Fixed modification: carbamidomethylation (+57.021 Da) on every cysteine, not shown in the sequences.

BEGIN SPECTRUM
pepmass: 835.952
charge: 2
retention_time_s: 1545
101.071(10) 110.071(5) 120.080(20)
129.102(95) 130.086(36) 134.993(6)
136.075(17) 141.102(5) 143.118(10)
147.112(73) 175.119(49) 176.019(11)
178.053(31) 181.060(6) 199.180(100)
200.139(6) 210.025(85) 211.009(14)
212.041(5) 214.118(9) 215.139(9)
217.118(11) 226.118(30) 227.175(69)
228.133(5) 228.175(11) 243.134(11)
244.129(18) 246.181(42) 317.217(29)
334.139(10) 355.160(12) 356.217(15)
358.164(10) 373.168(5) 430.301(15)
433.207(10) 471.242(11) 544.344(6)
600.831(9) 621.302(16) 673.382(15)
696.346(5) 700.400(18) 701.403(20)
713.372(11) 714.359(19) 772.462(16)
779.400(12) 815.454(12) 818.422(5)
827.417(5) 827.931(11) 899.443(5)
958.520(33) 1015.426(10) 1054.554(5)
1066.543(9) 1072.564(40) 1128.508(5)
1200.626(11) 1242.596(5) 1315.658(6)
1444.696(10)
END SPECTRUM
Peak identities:
147.112  y1 +K
246.181  y2 +V
317.217  y3 +A
430.301  y4 +L
544.344  y5 +N
673.382  y6 +Q(+0.98)
772.462  y7 +V
958.520  y9 +GE
1072.564  y10 +N
600.831  y11++ +K
779.400  y14++ +LED
227.175  b2 +LL
356.217  b3 +E
471.242  b4 +D
899.443  b8
621.302  b11++ +VQ(+0.98)N
129.102  y1-H2O
130.086  y1-NH3
1054.554  y10-H2O
714.359  y13-NH3++
199.180  a2
200.139  int. NL-CO
215.139  int. LE-CO
228.133  int. NL
243.134  int. LE
244.129  int. DK
355.160  int. EDK-H2O
373.168  int. EDK
ID: LLEDKNGEVQ(+0.98)NLAVK [0.90] or LLEDKNGEVQN(+0.98)LAVK [0.10]
Localization is not certain.
Theoretical neutral mass: 1669.8887 Da
Bonds covered: 13 of 14
Neutral mass: 1669.889 Da
Order taken from the database: G7-E8

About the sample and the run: Biological source: Homo sapiens. Post-mortem brain tissue from a person with dementia was separated by ultracentrifugation into soluble and aggregated (amyloidal plaque) protein fractions to profile their proteomes and protein deamidation. Tryptic peptides of each preparation were fractionated by ERLIC and each fraction analysed by LC-MS/MS. Sample details: run type: fraction series; material: post-mortem brain tissue; clinical group: dementia; fraction: ERLIC fraction 06. Enzyme: trypsin. Fragmented using HCD.